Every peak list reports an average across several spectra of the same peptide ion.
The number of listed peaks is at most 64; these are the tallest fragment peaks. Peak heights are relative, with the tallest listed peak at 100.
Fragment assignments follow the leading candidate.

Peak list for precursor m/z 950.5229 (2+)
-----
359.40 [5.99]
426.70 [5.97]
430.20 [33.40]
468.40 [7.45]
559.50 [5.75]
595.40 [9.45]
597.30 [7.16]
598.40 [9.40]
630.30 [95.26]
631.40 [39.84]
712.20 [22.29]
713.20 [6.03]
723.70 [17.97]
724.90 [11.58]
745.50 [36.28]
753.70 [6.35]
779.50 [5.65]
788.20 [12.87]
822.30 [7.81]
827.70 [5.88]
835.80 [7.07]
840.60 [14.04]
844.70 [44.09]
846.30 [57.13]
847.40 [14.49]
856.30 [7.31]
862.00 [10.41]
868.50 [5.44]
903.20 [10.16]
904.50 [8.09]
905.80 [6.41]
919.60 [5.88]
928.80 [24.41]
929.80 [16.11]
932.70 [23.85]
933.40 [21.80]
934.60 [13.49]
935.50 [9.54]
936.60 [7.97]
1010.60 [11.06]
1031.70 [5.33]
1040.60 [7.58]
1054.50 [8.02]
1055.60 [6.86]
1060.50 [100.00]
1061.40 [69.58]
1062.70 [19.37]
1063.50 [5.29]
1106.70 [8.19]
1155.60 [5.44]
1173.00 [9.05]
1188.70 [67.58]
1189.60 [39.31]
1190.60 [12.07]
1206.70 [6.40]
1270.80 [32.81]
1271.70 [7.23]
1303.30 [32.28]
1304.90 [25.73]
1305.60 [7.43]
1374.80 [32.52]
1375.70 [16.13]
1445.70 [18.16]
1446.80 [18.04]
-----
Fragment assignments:
y(3) +LAR	359.40
y(4) +A	430.20
y(5) +E	559.50
y(6) +A	630.30
y(7) +D	745.50
y(8) +T	846.30
y(10) +LT	1060.50
y(11) +K	1188.70
y(12) +D	1303.30
y(13) +A	1374.80
y(14) +A	1445.70
y(14)++	723.70
y(15)++ +E	788.20
y(16)++ +L	844.70
b(6)	597.30
b(7) +D	712.20
b(8) +K	840.60
b(10) +LT	1054.50
b(11) +T	1155.60
b(12) +D	1270.80
b(8)-H2O	822.30
y(6) 13C	631.40
b(7) 13C	713.20
y(8) 13C	847.40
y(10) 13C	1061.40
y(11) 13C	1189.60
b(12) 13C	1271.70
y(13) 13C	1375.70
y(14) 13C	1446.80
First choice: VLLEAADKLTTDAEALAR, 0.99
Modifications: none; Molecular formula: C82H142N22O29; Matched intensity: 70%; Bonds covered: 13 of 17; Residues whose order the peaks leave open: V1-L2, L9-T10, L16-R18

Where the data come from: The sample was prepared from Escherichia coli. Ions fragmented via CID. Low-resolution MS/MS; allow 0.5 m/z on fragment masses.